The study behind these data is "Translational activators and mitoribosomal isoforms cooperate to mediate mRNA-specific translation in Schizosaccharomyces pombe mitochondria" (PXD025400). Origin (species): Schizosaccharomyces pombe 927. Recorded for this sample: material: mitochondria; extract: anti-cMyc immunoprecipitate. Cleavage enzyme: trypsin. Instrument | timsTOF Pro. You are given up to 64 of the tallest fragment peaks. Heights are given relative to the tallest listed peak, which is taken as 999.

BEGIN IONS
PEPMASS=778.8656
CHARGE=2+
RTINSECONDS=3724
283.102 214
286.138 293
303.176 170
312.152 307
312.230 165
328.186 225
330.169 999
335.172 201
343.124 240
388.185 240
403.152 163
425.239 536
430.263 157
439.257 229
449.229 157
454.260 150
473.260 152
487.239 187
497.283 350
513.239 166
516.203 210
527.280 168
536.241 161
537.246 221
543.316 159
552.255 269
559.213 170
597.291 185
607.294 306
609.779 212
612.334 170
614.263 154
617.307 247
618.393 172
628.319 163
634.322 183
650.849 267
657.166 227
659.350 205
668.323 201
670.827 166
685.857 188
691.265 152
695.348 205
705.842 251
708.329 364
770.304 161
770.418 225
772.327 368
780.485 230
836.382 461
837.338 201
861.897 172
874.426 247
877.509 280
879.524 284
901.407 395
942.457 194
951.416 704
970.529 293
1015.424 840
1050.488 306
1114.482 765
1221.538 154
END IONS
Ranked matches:
1) DITIVDQTGYEM[Oxidation]R [90%]
Mods: oxidation on M12
Elemental formula: C65H105N17O25S
Error: -1.4 ppm
Cleavages seen: 5 of 12
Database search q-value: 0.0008
From protein: Replication factor A protein 1 (ssb1, Q92372)
Precursor neutral mass: 1555.717 Da
Order not fixed by the main ion series: D1-T3, D6-Q7, T8-G9, Y10-R13
Annotation:
- b3-H2O, 312.152
- IVD internal, 328.186
- b3, 330.169
- b4-H2O, 425.239
- y4, 614.263
- y6-CH4SO, 708.329
- y6, 772.327
- y8-CH4SO, 951.416
- y8, 1015.424
- y9-CH4SO, 1050.488
- y9, 1114.482